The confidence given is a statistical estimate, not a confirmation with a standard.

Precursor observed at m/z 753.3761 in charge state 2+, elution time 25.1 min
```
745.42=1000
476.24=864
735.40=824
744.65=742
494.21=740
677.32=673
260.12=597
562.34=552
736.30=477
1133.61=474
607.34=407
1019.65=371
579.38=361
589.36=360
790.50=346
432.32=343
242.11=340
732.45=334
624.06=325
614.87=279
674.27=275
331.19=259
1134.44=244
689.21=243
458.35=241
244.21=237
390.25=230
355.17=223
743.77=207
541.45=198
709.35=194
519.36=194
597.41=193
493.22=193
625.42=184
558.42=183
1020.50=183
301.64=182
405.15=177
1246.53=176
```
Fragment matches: 390.25 y3 +DKK, 562.34 y5 +GD, 677.32 y6 +N[Deamidated], 790.50 y7 +L, 1019.65 y9 +TQ, 1133.61 y10 +N, 624.06 y11++ +L, 674.27 y12++ +T, 260.12 b3 +SAT, 558.42 y10-H2O++, 614.87 y11-H2O++, 242.11 b3-H2O, 355.17 b4-H2O, 744.65 parent-H2O++, 1020.50 y9 M+1, 1134.44 y10 M+1
Ranking: {"SATLNTQLN[Deamidated]GDDKK": 0.98}
PTMs: deamidation on N9
Molecular formula: C61H104N18O26
Intensity explained: 41%
Backbone bonds with an ion: 8 of 13
Neutral mass: 1504.738 Da

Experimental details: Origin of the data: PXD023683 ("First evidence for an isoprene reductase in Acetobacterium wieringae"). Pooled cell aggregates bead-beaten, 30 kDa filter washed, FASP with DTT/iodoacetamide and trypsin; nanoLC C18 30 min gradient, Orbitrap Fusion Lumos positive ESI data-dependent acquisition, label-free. Sample details: organism: enrichment culture (Acetobacterium wieringae and Comamonas sp.); material: cells; medium: H2/bicarbonate minimal medium; treatment: isoprene; time: 10 days. Enzyme: trypsin. For these measurements the instrument was Orbitrap Fusion Lumos and fragmentation was done by HCD. Expect fragment mass errors of up to 0.5 m/z.